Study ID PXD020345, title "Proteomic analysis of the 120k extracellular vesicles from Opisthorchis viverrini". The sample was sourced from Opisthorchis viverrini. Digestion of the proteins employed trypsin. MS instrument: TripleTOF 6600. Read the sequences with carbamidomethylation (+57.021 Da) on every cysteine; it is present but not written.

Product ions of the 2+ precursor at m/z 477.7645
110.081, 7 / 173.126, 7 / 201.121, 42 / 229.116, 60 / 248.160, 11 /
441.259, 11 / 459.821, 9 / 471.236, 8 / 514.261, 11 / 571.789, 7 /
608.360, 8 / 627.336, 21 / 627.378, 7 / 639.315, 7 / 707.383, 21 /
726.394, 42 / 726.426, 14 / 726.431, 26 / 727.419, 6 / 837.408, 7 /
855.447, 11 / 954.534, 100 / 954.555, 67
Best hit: VEVIHETK (confidence 99%)
Modified residues: none
Calculated mass: 953.5182 Da
Precursor mass error: -3.9 ppm
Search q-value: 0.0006
Organism: Opisthorchis viverrini
Measured neutral mass: 953.514 Da
Stretches of unproven order: H5-E6, T7-K8
Peak annotations: b2 at 229.116, a2 at 201.121, y5 at 627.336, b6 at 707.383, y6 at 726.426, y7 at 855.447, y2 at 248.160, b4 at 441.259, y4 at 514.261, y7-H2O at 837.408, y6 M+1 at 727.419